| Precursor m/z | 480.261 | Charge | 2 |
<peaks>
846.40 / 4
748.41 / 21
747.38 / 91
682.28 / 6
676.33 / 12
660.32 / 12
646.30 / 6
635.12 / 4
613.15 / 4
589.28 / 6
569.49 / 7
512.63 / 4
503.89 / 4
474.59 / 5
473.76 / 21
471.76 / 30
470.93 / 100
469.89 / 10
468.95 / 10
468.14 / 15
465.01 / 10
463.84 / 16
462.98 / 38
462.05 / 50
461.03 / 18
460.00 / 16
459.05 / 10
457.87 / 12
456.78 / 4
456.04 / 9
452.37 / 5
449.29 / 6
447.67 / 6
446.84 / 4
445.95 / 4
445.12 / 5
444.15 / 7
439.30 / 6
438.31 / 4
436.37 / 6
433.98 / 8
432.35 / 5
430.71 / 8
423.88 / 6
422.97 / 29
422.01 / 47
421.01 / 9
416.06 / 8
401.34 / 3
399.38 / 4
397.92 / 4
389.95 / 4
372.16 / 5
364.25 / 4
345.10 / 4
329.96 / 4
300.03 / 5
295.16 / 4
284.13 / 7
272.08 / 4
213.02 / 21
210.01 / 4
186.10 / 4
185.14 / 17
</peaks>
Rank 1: IVASEDIGR
Confidence: 0.99
PTMs: none
Molecular formula: C40H70N12O15
Matched intensity: 36%
Bonds covered: 6 of 8
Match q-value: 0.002
Fragment annotation:
<peaks>
846.40 / 4 [y8]
748.41 / 21 [y7 M+1]
747.38 / 91 [y7]
682.28 / 6 [?]
676.33 / 12 [y6]
660.32 / 12 [?]
646.30 / 6 [?]
635.12 / 4 [?]
613.15 / 4 [?]
589.28 / 6 [y5]
569.49 / 7 [?]
512.63 / 4 [?]
503.89 / 4 [?]
474.59 / 5 [?]
473.76 / 21 [?]
471.76 / 30 [?]
470.93 / 100 [precursor-H2O++]
469.89 / 10 [?]
468.95 / 10 [?]
468.14 / 15 [?]
465.01 / 10 [?]
463.84 / 16 [?]
462.98 / 38 [?]
462.05 / 50 [?]
461.03 / 18 [?]
460.00 / 16 [y4]
459.05 / 10 [?]
457.87 / 12 [?]
456.78 / 4 [?]
456.04 / 9 [?]
452.37 / 5 [?]
449.29 / 6 [?]
447.67 / 6 [?]
446.84 / 4 [?]
445.95 / 4 [?]
445.12 / 5 [?]
444.15 / 7 [?]
439.30 / 6 [?]
438.31 / 4 [?]
436.37 / 6 [?]
433.98 / 8 [?]
432.35 / 5 [?]
430.71 / 8 [?]
423.88 / 6 [?]
422.97 / 29 [?]
422.01 / 47 [?]
421.01 / 9 [?]
416.06 / 8 [?]
401.34 / 3 [?]
399.38 / 4 [?]
397.92 / 4 [?]
389.95 / 4 [?]
372.16 / 5 [?]
364.25 / 4 [?]
345.10 / 4 [y3]
329.96 / 4 [?]
300.03 / 5 [?]
295.16 / 4 [?]
284.13 / 7 [b3]
272.08 / 4 [?]
213.02 / 21 [b2]
210.01 / 4 [?]
186.10 / 4 [?]
185.14 / 17 [a2]
</peaks>

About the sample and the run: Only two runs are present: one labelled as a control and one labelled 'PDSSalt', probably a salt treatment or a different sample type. Digestion of the proteins employed trypsin. Fragmentation mode: CID. Low-resolution MS/MS; allow 0.5 m/z on fragment masses.